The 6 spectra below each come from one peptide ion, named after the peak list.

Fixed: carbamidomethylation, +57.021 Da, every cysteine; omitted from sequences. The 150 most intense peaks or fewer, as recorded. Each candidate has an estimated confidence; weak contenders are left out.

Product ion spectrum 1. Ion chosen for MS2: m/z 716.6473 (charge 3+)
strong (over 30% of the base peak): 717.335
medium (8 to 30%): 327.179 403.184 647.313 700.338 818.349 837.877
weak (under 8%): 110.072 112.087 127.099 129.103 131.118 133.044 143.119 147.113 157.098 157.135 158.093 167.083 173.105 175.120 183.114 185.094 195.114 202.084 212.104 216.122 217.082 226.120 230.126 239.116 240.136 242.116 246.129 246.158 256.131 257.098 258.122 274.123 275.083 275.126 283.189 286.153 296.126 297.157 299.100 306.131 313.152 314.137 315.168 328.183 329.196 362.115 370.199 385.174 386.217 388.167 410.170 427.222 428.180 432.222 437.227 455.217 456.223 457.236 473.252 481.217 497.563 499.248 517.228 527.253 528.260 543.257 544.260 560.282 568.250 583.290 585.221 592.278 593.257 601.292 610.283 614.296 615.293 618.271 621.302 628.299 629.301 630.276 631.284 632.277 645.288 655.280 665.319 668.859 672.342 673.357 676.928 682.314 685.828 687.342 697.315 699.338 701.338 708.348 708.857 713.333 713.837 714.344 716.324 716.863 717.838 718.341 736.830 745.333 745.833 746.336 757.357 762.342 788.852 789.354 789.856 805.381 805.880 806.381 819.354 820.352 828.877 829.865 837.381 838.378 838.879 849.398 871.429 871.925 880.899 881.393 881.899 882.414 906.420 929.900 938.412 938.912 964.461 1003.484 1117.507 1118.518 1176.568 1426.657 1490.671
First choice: LCNSPSPQM[+15.9949]NGKPCEGEAR (fairly high, 90%)
Mass error: +0.3 ppm; Protein match: Thrombospondin-1 (THBS1, P07996); Taxon: Homo sapiens
Annotated peaks: immonium R-NH3 = 112.087, immonium C(cam) = 133.044, y1-NH3 = 158.093, y1 = 175.120, a2 = 246.129, y2 = 246.158, b2 = 274.123, b2 iso1 = 275.126, b3 = 388.167, y4 = 432.222, y5-H2O = 543.257, y5-H2O iso1 = 544.260, y13-CH4SO++ = 713.333, y13-NH3++ = 736.830, y13++ = 745.333, y14++ = 788.852, y14++ iso1 = 789.354, y14++ iso2 = 789.856, y15-CH4SO++ = 805.381, y7 = 818.349, y7 iso1 = 819.354, y7 iso2 = 820.352, y15++ = 837.381, y16++ = 880.899, y16++ iso1 = 881.393, y16++ iso2 = 881.899, y10 = 1117.507, y10 iso1 = 1118.518

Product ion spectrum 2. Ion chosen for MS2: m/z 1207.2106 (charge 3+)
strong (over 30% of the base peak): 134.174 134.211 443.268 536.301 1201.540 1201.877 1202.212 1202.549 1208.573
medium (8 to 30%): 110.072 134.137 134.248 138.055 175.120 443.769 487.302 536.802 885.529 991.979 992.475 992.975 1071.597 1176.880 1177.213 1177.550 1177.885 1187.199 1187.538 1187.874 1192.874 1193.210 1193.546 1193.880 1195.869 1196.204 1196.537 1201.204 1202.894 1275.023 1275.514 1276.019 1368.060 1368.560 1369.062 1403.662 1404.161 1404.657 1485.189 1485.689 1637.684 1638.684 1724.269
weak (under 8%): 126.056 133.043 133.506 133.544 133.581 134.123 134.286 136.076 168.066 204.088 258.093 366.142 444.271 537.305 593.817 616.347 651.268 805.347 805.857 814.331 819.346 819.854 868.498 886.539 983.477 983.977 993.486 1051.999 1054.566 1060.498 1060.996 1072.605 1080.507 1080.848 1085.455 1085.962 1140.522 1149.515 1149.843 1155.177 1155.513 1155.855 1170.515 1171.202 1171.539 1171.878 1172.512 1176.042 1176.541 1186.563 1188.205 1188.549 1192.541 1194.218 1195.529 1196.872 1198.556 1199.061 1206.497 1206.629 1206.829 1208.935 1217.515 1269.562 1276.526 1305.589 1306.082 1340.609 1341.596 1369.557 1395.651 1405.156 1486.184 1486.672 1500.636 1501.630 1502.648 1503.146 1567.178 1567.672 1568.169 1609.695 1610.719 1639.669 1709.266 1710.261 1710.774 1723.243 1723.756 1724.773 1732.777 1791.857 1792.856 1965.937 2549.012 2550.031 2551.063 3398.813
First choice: GYCNRYPVCVACHPCFQTYDADLREQALR (high, 99%)
Mass error: +2.4 ppm; Protein match: Laminin subunit beta-3 (LAMB3, Q13751); Taxon: Homo sapiens
Annotated peaks: immonium H = 110.072, immonium C(cam) = 133.043, immonium Y = 136.076, y1 = 175.120, int(PC) = 258.093, y7++ = 443.268, y7++ iso1 = 443.769, y7++ iso2 = 444.271, y4 = 487.302, y9++ = 536.301, y9++ iso1 = 536.802, y9++ iso2 = 537.305, y10++ = 593.817, y5 = 616.347, b5 = 651.268, b6 = 814.331, b13++ = 819.346, b13++ iso1 = 819.854, y7-NH3 = 868.498, y7 = 885.529, y7 iso1 = 886.539, y16-NH3++ = 983.477, y16-NH3++ iso1 = 983.977, y16++ = 991.979, y16++ iso1 = 992.475, y16++ iso2 = 992.975, y17-NH3++ = 1051.999, y9-NH3 = 1054.566, y17++ = 1060.498, y17++ iso1 = 1060.996, y9 = 1071.597, y9 iso1 = 1072.605, y26+++ = 1080.507, y26+++ iso1 = 1080.848, b17++ = 1085.455, b17++ iso1 = 1085.962, y18++ = 1140.522, y19++ = 1176.042, y19++ iso1 = 1176.541, y28+++ = 1188.205, y28+++ iso1 = 1188.549, parent-H2O+++ = 1201.204, parent-NH3+++ = 1201.540, parent-NH3+++ iso1 = 1201.877, parent-NH3+++ iso2 = 1202.212, parent-NH3+++ iso3 = 1202.549, b19++ = 1217.515, b10 = 1269.562, b20++ = 1275.023, b20++ iso1 = 1275.514, b20++ iso2 = 1276.019, b20++ iso3 = 1276.526, y21++ = 1305.589, y21++ iso1 = 1306.082, b11 = 1340.609, b22++ = 1368.060, b22++ iso1 = 1368.560, b22++ iso2 = 1369.062, b22++ iso3 = 1369.557, y23++ = 1403.662, y23++ iso1 = 1404.161, y23++ iso2 = 1404.657, y23++ iso3 = 1405.156, y24++ = 1485.189, y24++ iso1 = 1485.689, y24++ iso2 = 1486.184, b12 = 1500.636, b12 iso1 = 1501.630, b25++ = 1567.178, b25++ iso1 = 1567.672, b25++ iso2 = 1568.169, a13 = 1609.695, b13 = 1637.684, b13 iso1 = 1638.684, b28++ = 1723.243, b28++ iso1 = 1723.756, b28++ iso2 = 1724.269, b28++ iso3 = 1724.773, y16-NH3 = 1965.937, b20 = 2549.012, b20 iso1 = 2550.031

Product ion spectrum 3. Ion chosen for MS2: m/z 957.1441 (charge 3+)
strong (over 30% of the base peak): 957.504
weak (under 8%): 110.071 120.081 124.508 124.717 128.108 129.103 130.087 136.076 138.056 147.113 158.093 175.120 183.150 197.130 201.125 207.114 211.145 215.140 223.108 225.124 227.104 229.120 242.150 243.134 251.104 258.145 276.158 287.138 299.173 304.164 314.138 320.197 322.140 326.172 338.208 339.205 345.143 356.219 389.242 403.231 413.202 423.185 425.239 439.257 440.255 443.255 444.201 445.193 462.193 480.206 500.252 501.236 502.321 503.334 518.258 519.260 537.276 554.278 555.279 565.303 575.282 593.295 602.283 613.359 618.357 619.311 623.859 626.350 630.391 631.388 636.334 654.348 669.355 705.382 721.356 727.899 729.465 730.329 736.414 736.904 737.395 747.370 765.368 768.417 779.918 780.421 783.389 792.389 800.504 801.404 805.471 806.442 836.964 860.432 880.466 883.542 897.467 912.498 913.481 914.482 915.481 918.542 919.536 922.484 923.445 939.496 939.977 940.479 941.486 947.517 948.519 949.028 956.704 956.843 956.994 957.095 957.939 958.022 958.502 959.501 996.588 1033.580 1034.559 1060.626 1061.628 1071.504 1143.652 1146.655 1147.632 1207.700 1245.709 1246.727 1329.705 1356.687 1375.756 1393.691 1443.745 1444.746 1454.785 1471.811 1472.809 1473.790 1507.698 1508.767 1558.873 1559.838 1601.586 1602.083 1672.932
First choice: SYATGIQAQGGTNINDAM[+15.9949]LM[+15.9949]AVQLLEK (fairly high, 90%)
Mass error: +3.7 ppm; Protein match: Inter-alpha-trypsin inhibitor heavy chain H4 (ITIH4, Q3T052); Taxon: Bos taurus
Annotated peaks: y1-H2O = 129.103, y1-NH3 = 130.087, immonium Y = 136.076, y1 = 147.113, a2 = 223.108, b2 = 251.104, y2-H2O = 258.145, y2 = 276.158, b3 = 322.140, y6-H2O++ = 356.219, y3 = 389.242, b4 = 423.185, b5-H2O = 462.193, b5 = 480.206, y4 = 502.321, a6 = 565.303, b6-H2O = 575.282, b6 = 593.295, y5-NH3 = 613.359, y5 = 630.391, y5 iso1 = 631.388, b7 = 721.356, y6 = 729.465, b8 = 792.389, y7 = 800.504, y8 = 947.517, y8 iso1 = 948.519, y9 = 1060.626, y9 iso1 = 1061.628, y10-CH4SO = 1143.652, y12-CH4SO = 1329.705, y12 = 1393.691

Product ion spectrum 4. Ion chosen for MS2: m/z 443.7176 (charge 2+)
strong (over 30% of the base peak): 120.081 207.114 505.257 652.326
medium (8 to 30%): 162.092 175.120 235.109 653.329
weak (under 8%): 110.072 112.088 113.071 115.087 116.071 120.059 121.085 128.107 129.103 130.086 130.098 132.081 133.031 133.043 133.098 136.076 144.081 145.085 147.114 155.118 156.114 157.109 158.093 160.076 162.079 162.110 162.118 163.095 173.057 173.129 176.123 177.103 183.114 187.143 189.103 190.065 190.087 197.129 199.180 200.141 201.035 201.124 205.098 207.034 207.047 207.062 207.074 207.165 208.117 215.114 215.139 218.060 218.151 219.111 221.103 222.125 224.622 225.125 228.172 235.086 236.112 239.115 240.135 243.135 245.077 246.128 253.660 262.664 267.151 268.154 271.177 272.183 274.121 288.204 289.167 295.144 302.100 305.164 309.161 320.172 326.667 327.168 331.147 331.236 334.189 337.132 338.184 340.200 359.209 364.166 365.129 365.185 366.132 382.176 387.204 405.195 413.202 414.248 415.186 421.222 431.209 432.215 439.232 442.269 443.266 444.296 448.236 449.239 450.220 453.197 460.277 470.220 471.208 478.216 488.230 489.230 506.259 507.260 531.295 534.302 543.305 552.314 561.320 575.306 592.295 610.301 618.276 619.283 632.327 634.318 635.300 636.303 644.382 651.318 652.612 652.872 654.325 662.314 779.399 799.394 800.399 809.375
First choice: SFFGCLR (high, 99%)
Mass error: +4.4 ppm; Protein match: Laminin subunit alpha-3 (LAMA3, Q16787); Taxon: Homo sapiens
Annotated peaks: immonium R-NH3 = 112.088, immonium F = 120.081, immonium F iso1 = 121.085, immonium C(cam) = 133.043, y1-H2O = 157.109, y1-NH3 = 158.093, y1 = 175.120, y1 iso1 = 176.123, int(FG-CO) = 177.103, int(GC-CO) = 190.065, int(FG) = 205.098, a2 = 207.114, a2 iso1 = 208.117, int(GC) = 218.060, b2 = 235.109, b2 iso1 = 236.112, int(CL-CO) = 246.128, int(FF-CO) = 267.151, int(FF-CO) iso1 = 268.154, y2-NH3 = 271.177, y2-NH3 iso1 = 272.183, int(CL) = 274.121, y2 = 288.204, int(FF) = 295.144, y5++ = 326.667, y5++ iso1 = 327.168, int(GCL) = 331.147, b3-H2O = 364.166, int(FGC) = 365.129, int(FGC) iso1 = 366.132, b3 = 382.176, y3-NH3 = 431.209, y3-NH3 iso1 = 432.215, y3 = 448.236, y3 iso1 = 449.239, int(FGCL) = 478.216, y4-NH3 = 488.230, y4-NH3 iso1 = 489.230, y4 = 505.257, y4 iso1 = 506.259, y4 iso2 = 507.260, y5-NH3 = 635.300, y5-NH3 iso1 = 636.303, y5 = 652.326, y5 iso1 = 653.329, y6 = 799.394, y6 iso1 = 800.399

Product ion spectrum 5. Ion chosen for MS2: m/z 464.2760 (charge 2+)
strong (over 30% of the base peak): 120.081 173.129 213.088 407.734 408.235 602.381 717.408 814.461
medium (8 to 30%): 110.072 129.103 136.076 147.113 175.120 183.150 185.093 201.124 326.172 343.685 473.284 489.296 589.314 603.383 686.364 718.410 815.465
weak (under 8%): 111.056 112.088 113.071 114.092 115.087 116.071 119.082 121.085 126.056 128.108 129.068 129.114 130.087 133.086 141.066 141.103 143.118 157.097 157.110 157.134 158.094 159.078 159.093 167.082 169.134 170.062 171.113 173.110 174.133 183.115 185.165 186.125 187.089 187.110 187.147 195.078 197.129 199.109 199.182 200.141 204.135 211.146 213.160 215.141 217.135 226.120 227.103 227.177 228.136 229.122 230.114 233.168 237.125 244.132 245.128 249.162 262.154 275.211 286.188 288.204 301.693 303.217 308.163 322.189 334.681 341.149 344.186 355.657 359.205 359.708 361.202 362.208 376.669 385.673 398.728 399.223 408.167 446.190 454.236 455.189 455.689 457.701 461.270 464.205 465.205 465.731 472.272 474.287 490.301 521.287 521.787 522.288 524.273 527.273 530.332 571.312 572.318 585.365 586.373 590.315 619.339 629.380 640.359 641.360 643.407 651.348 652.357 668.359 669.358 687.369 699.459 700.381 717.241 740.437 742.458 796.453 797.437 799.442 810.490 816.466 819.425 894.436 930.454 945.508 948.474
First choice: LPDLWRK (high, 99%)
Mass error: +3.9 ppm; Protein match: Laminin subunit alpha-3 (LAMA3, Q16787); Taxon: Homo sapiens
Annotated peaks: immonium R-NH3 = 112.088, y1-H2O = 129.103, immonium R = 129.114, y1-NH3 = 130.087, y1 = 147.113, immonium W = 159.093, a2 = 183.150, int(PD-CO) = 185.093, int(DL-CO) = 201.124, b2 = 211.146, int(PD) = 213.088, int(DL) = 229.122, y2-NH3 = 286.188, y4++ = 301.693, y2 = 303.217, b3-H2O = 308.163, b3 = 326.172, y5++ = 359.205, y5++ iso1 = 359.708, y6-H2O++ = 398.728, y6-NH3++ = 399.223, y6++ = 407.734, y6++ iso1 = 408.235, y3-NH3 = 472.272, y3 = 489.296, y3 iso1 = 490.301, y4 = 602.381, y4 iso1 = 603.383, int(PDLWR) = 668.359, int(PDLWR) iso1 = 669.358, y5-NH3 = 700.381, y5 = 717.408, y5 iso1 = 718.410, y6-H2O = 796.453, y6-NH3 = 797.437, y6 = 814.461, y6 iso1 = 815.465, y6 iso2 = 816.466

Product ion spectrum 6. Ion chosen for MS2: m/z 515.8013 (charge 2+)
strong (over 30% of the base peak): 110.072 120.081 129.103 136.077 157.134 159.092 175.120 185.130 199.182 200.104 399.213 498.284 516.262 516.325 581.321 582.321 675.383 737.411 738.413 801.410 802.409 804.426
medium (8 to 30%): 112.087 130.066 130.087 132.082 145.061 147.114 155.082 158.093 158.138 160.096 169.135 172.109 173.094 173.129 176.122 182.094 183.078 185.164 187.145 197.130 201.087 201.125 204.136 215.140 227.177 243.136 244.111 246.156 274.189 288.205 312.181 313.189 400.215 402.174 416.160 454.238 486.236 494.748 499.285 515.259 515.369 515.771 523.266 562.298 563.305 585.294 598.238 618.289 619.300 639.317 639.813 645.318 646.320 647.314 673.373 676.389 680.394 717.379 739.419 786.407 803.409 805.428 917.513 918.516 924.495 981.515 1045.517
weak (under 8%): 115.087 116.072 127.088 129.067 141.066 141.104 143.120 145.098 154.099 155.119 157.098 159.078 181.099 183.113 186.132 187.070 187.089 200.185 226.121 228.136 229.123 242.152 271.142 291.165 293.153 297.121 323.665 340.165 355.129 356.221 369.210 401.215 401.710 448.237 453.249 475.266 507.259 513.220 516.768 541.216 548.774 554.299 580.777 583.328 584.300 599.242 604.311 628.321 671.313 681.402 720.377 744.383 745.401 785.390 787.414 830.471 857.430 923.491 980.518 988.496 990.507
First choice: ILELSTQAR (high, 99%)
Mass error: +6.0 ppm; Protein match: Alpha-catulin (CTNNAL1, Q9UBT7); Taxon: Homo sapiens
Annotated peaks: immonium R-NH3 = 112.087, y1-NH3 = 158.093, y1 = 175.120, y1 iso1 = 176.122, a2 = 199.182, a2 iso1 = 200.185, b2 = 227.177, y2 = 246.156, b3 = 356.221, y4 = 475.266, y5 = 562.298, y5 iso1 = 563.305, y6 = 675.383, y6 iso1 = 676.389, y7 = 804.426, y7 iso1 = 805.428, y8 = 917.513, y8 iso1 = 918.516

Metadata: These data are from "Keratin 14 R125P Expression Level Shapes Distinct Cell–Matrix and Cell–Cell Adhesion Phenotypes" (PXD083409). Species: Homo sapiens. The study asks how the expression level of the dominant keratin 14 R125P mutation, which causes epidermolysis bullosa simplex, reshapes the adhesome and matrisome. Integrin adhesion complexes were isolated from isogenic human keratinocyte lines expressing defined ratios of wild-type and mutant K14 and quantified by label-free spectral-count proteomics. Cells grown 72 h, crosslinked with DTBP, lysed in RIPA, cell bodies washed off, adhesion complexes scraped, acetone-precipitated, in-gel trypsin digested; nanoLC-MS/MS (UltiMate 3000, Q Exactive HF, 60 min gradient), Mascot/Scaffold spectral counting. Proteolytic enzyme: trypsin. Instrument of acquisition: Q Exactive HF.